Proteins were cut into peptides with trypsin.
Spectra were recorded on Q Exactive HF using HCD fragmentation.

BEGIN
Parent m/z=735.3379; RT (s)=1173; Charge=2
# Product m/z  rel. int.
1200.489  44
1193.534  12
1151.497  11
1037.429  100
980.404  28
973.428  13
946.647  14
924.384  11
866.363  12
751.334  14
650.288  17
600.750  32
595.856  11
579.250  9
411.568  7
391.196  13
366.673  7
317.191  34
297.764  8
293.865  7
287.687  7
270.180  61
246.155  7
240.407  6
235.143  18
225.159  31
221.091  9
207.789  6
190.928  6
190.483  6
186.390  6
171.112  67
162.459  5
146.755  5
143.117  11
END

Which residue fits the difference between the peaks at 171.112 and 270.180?
Between the peaks lies a gap of 99.068, matching valine (V), for which the residue mass is 99.068.

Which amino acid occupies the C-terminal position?
Arginine (R)

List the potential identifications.
- VAVYGGGN[+0.9840]TAM[+15.9949]DAAR (99%)

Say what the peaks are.
246.155: y2, 317.191: y3, 579.250: y5, 650.288: y6, 751.334: y7, 866.363: y8, 980.404: y10, 1037.429: y11, 1200.489: y12, 600.750: y12++, 171.112: b2, 270.180: b3, 973.428: y11-CH4SO, 143.117: a2, 221.091: internal YG, 391.196: internal AVYG

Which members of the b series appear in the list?
b2 and b3.

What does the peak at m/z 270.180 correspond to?
The peak at m/z 270.180 is assigned to b3, which represents the first 3 residues (VAV), charge 1+.

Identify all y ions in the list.
y2, y3, y5, y6, y7, y8, y10, y11 and y12.

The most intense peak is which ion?
m/z 1037.429 is y11: the last 11 residues (GGGNTAMDAAR), charge 1+.